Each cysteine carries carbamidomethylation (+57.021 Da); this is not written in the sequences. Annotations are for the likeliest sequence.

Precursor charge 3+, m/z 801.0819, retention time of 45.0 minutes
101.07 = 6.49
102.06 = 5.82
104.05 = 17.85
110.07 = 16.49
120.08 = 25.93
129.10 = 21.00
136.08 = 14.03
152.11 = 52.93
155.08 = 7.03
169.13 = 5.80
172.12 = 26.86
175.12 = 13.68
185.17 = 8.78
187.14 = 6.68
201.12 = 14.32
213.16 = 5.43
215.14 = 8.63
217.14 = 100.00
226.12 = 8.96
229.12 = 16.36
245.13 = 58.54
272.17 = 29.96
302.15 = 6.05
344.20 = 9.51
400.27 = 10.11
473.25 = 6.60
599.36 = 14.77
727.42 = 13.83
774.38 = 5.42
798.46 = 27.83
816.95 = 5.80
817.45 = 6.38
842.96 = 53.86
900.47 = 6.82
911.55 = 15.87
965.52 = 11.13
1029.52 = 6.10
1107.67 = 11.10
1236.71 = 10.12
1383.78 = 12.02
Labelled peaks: y1 +R at 175.12, y2 +P at 272.17, y3 +K at 400.27, y5 +AQ at 599.36, y6 +Q at 727.42, y7 +A at 798.46, y8 +L at 911.55, y9 +K(+68.03) at 1107.67, y10 +E at 1236.71, y11 +F at 1383.78, y14(2+) +PGF at 842.96, y15(2+) +D at 900.47, y17(2+) +EE at 1029.52, b2 +ML at 245.13, b3 +V at 344.20, b4 +E at 473.25, a2 at 217.14, PG internal at 155.08, LV-28 internal at 185.17, VE-28 internal at 201.12, LV internal at 213.16, VE internal at 229.12, PGF internal at 302.15, PGFFEK(+68.03) internal at 774.38, immonium Q at 101.07, immonium E at 102.06, immonium M at 104.05, immonium F at 120.08
Assignment: MLVEEDPGFFEK(+68.03)LAQAQKPR (99%)
Modified residues: crotonylation on K12; Chemical formula: C109H169N27O32S; Monoisotopic mass: 2400.2148 Da; Precursor error: +3.8 ppm; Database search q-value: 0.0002; Precursor neutral mass: 2400.224 Da; Order not fixed by the main ion series: M1-L2, P7-F9, A16-Q17

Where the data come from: Sampled organism(s): Escherichia coli. The digest was prepared with trypsin. Fragment spectra were generated by HCD and measured on Q Exactive.